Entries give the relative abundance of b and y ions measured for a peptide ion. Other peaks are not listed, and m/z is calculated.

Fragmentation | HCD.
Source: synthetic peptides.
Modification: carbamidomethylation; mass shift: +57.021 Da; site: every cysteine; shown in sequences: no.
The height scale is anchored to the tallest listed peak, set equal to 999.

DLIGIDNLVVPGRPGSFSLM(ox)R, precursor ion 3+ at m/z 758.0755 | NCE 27
> m/z:966.012; y:999; id:y18^2
> m/z:880.959; y:619; id:y16^2
> m/z:610.814; y:509; id:y11^2
> m/z:660.348; y:400; id:y12^2
> m/z:709.882; y:400; id:y13^2
> m/z:229.118; y:350; id:b2
> m/z:399.224; y:230; id:b4
> m/z:823.446; y:190; id:y15^2
> m/z:937.501; y:120; id:y17^2
> m/z:1022.554; y:120; id:y19^2
> m/z:342.202; y:100; id:b3
> m/z:766.424; y:90; id:y14^2
> m/z:512.308; y:60; id:b5
> m/z:854.462; y:50; id:b8
> m/z:741.378; y:30; id:b7
> m/z:953.530; y:30; id:b9
> m/z:1052.599; y:30; id:b10
> m/z:562.287; y:20; id:y10^2
> m/z:910.445; y:20; id:y8

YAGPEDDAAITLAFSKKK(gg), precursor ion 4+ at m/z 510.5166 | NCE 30
> m/z:518.811; y:999; id:y8^2
> m/z:575.353; y:689; id:y9^2
> m/z:610.872; y:619; id:y10^2
> m/z:748.278; y:400; id:b7
> m/z:822.483; y:360; id:y6
> m/z:468.287; y:300; id:y7^2
> m/z:751.446; y:270; id:y5
> m/z:604.378; y:170; id:y4
> m/z:646.390; y:170; id:y11^2
> m/z:411.745; y:160; id:y6^2
> m/z:761.417; y:160; id:y13^2
> m/z:890.353; y:120; id:b9
> m/z:633.251; y:110; id:b6
> m/z:819.316; y:110; id:b8
> m/z:935.567; y:100; id:y7
> m/z:235.108; y:90; id:b2
> m/z:518.225; y:90; id:b5
> m/z:261.156; y:80; id:y1
> m/z:389.251; y:70; id:y2
> m/z:703.904; y:70; id:y12^2
> m/z:1036.615; y:70; id:y8
> m/z:389.182; y:50; id:b4

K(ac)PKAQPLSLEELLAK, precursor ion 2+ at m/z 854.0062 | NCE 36
> m/z:1112.656; y:999; id:y10
> m/z:218.150; y:949; id:y2
> m/z:595.356; y:859; id:b5
> m/z:567.830; y:829; id:b10^2
> m/z:268.166; y:679; id:b2
> m/z:632.351; y:669; id:b11^2
> m/z:147.113; y:639; id:y1
> m/z:331.234; y:519; id:y3
> m/z:1263.694; y:509; id:b11
> m/z:467.298; y:450; id:b4
> m/z:446.766; y:440; id:b8^2
> m/z:396.261; y:420; id:b3
> m/z:892.525; y:410; id:b8
> m/z:444.318; y:360; id:y4
> m/z:805.493; y:360; id:b7
> m/z:1311.752; y:310; id:y12
> m/z:503.308; y:290; id:b9^2
> m/z:1005.609; y:270; id:b9
> m/z:1376.778; y:250; id:b12
> m/z:768.953; y:240; id:y14^2
> m/z:720.427; y:220; id:y13^2
> m/z:902.519; y:210; id:y8
> m/z:573.361; y:190; id:y5
> m/z:702.403; y:190; id:y6
> m/z:403.250; y:180; id:b7^2
> m/z:1134.652; y:180; id:b10
> m/z:815.487; y:160; id:y7
> m/z:1439.847; y:160; id:y13
> m/z:1015.603; y:150; id:y9
> m/z:1489.862; y:50; id:b13

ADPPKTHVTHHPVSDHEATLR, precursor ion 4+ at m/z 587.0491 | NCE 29
> m/z:720.375; y:999; id:y19^3
> m/z:562.788; y:841; id:y10^2
> m/z:688.024; y:683; id:y18^3
> m/z:460.288; y:263; id:y4
> m/z:589.330; y:263; id:y5
> m/z:363.698; y:210; id:y6^2
> m/z:187.071; y:158; id:b2
> m/z:421.212; y:158; id:y7^2
> m/z:631.318; y:158; id:y11^2
> m/z:1124.569; y:158; id:y10
> m/z:466.901; y:105; id:y12^3
> m/z:612.975; y:105; id:y16^3
> m/z:726.389; y:105; id:y6
> m/z:928.448; y:105; id:y8
> m/z:175.119; y:53; id:y1
> m/z:464.728; y:53; id:y8^2
> m/z:533.606; y:53; id:y14^3
> m/z:611.310; y:53; id:b11^2
> m/z:629.303; y:53; id:b17^3
> m/z:655.673; y:53; id:y17^3
> m/z:699.847; y:53; id:y12^2
> m/z:750.371; y:53; id:y13^2

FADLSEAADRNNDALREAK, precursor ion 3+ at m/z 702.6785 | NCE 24
> m/z:944.943; y:999; id:b17^2
> m/z:830.406; y:929; id:y15^2
> m/z:944.461; y:929; id:y17^2
> m/z:334.140; y:360; id:b3
> m/z:786.890; y:290; id:y14^2
> m/z:219.113; y:270; id:b2
> m/z:886.948; y:250; id:y16^2
> m/z:722.369; y:200; id:y13^2
> m/z:980.461; y:200; id:b18^2
> m/z:979.980; y:160; id:y18^2
> m/z:686.850; y:150; id:y12^2
> m/z:218.150; y:130; id:y2
> m/z:593.818; y:130; id:y10^2
> m/z:652.797; y:120; id:b12^2
> m/z:447.224; y:110; id:b4
> m/z:663.298; y:80; id:b6
> m/z:534.256; y:60; id:b5
> m/z:344.211; y:40; id:y6^2
> m/z:147.113; y:30; id:y1
> m/z:651.331; y:30; id:y11^2
> m/z:734.336; y:20; id:b7
> m/z:880.422; y:20; id:b16^2

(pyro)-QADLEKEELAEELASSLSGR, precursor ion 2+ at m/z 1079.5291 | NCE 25
> m/z:1119.564; y:999; id:y11
> m/z:1048.527; y:789; id:y10
> m/z:809.918; y:759; id:y15^2
> m/z:677.358; y:649; id:y7
> m/z:606.321; y:589; id:y6
> m/z:930.981; y:569; id:y17^2
> m/z:1490.733; y:490; id:y14
> m/z:790.442; y:480; id:y8
> m/z:797.368; y:470; id:b7
> m/z:1361.691; y:470; id:y13
> m/z:919.484; y:440; id:y9
> m/z:1232.648; y:440; id:y12
> m/z:926.410; y:430; id:b8
> m/z:540.230; y:420; id:b5
> m/z:411.187; y:410; id:b4
> m/z:1039.494; y:370; id:b9
> m/z:519.289; y:350; id:y5
> m/z:319.172; y:300; id:y3
> m/z:1110.531; y:270; id:b10
> m/z:1239.574; y:210; id:b11
> m/z:232.140; y:170; id:y2
> m/z:874.439; y:170; id:y16^2
> m/z:1481.701; y:160; id:b13
> m/z:432.257; y:140; id:y4
> m/z:1552.738; y:130; id:b14
> m/z:1368.617; y:110; id:b12
> m/z:1618.828; y:90; id:y15

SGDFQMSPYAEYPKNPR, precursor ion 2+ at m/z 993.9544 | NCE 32
> m/z:1234.621; y:999; id:y10
> m/z:611.362; y:669; id:y5
> m/z:260.088; y:599; id:b3
> m/z:1321.654; y:509; id:y11
> m/z:774.426; y:380; id:y6
> m/z:272.172; y:370; id:y2
> m/z:407.156; y:250; id:b4
> m/z:535.215; y:250; id:b5
> m/z:1452.694; y:240; id:y12
> m/z:974.505; y:190; id:y8
> m/z:903.468; y:180; id:y7
> m/z:386.215; y:150; id:y3
> m/z:617.814; y:130; id:y10^2
> m/z:666.255; y:120; id:b6
> m/z:753.287; y:90; id:b7
> m/z:1137.569; y:80; id:y9
> m/z:661.330; y:70; id:y11^2
> m/z:175.119; y:60; id:y1
> m/z:145.061; y:50; id:b2
> m/z:514.310; y:40; id:y4
> m/z:726.851; y:30; id:y12^2
> m/z:1580.753; y:30; id:y13
> m/z:487.756; y:20; id:y8^2
> m/z:864.414; y:20; id:y14^2
> m/z:1213.483; y:20; id:b11
> m/z:569.288; y:10; id:y9^2
> m/z:790.880; y:10; id:y13^2
> m/z:1084.440; y:10; id:b10

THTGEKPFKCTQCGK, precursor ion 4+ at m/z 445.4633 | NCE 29
> m/z:563.263; y:999; id:y9^2
> m/z:239.114; y:569; id:b2
> m/z:441.202; y:539; id:y7^2
> m/z:514.246; y:450; id:y13^3
> m/z:375.844; y:440; id:y9^3
> m/z:526.226; y:230; id:b5
> m/z:364.165; y:190; id:y3
> m/z:514.736; y:190; id:y8^2
> m/z:753.302; y:170; id:y6
> m/z:559.933; y:130; id:y14^3
> m/z:593.271; y:130; id:y5
> m/z:340.162; y:110; id:b3
> m/z:881.397; y:80; id:y7
> m/z:147.113; y:60; id:y1
> m/z:204.134; y:60; id:y2
> m/z:397.183; y:60; id:b4
> m/z:480.564; y:60; id:y12^3
> m/z:492.223; y:60; id:y4
> m/z:720.342; y:60; id:y12^2
> m/z:377.155; y:50; id:y6^2
> m/z:627.310; y:50; id:y10^2
> m/z:654.321; y:40; id:b6
> m/z:418.542; y:30; id:y10^3
> m/z:691.831; y:30; id:y11^2
> m/z:1028.465; y:30; id:y8
> m/z:327.664; y:20; id:b6^2
> m/z:396.194; y:20; id:b10^3
> m/z:429.877; y:20; id:b11^3
> m/z:449.725; y:20; id:b8^2
> m/z:544.913; y:20; id:b14^3
> m/z:708.340; y:20; id:b12^2
> m/z:770.866; y:20; id:y13^2
> m/z:1125.518; y:20; id:y9
> m/z:472.563; y:10; id:b12^3